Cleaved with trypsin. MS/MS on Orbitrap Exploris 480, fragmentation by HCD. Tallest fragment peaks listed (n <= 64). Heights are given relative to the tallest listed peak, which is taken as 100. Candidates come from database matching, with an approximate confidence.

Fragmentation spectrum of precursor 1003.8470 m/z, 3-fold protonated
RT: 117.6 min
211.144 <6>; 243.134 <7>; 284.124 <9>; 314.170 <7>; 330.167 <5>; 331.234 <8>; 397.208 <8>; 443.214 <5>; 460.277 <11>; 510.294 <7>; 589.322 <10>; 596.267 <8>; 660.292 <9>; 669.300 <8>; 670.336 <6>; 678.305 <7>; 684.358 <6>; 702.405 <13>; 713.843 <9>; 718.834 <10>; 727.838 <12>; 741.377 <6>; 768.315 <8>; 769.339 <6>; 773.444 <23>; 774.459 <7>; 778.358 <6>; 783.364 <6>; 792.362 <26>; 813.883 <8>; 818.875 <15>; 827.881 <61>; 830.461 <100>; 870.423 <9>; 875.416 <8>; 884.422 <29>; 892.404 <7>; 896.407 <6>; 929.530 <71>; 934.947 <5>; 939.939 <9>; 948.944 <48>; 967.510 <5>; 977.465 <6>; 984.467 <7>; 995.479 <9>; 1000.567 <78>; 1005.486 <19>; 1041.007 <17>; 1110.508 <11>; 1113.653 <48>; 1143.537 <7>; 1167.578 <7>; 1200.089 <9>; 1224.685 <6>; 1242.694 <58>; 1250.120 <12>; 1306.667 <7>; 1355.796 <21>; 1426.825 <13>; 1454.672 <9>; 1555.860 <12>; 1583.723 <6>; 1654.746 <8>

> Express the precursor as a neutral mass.
With 1.00728 as the proton mass, (m/z − 1.00728) × 3 = 3008.519 Da.

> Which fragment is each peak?
243.134 (int(LE)), 314.170 (int(EAI)), 330.167 (b(3)), 331.234 (y(3)), 443.214 (int(EAIE)), 460.277 (y(4)), 589.322 (y(5)), 596.267 (b(5)), 669.300 (b(13)-18^2+), 678.305 (b(13)^2+), 702.405 (y(6)), 718.834 (b(14)-18^2+), 727.838 (b(14)^2+), 768.315 (b(7)), 773.444 (y(7)), 783.364 (b(15)-18^2+), 792.362 (b(15)^2+), 818.875 (b(16)-18^2+), 827.881 (b(16)^2+), 830.461 (y(8)), 875.416 (b(17)-18^2+), 884.422 (b(17)^2+), 896.407 (b(8)), 929.530 (y(9)), 939.939 (b(18)-18^2+), 948.944 (b(18)^2+), 977.465 (b(9)-18), 995.479 (b(9)), 1000.567 (y(10)), 1005.486 (b(19)^2+), 1041.007 (b(20)^2+), 1110.508 (b(10)), 1113.653 (y(11)), 1224.685 (y(12)-18), 1242.694 (y(12)), 1426.825 (y(14)), 1454.672 (b(14)), 1555.860 (y(15)), 1583.723 (b(15)), 1654.746 (b(16))

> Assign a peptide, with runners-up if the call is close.
SLEEHGDKVDGSTVEAIELAVGALEEALK
Confidence: 99%

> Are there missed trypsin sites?
Missed after K8; count 1.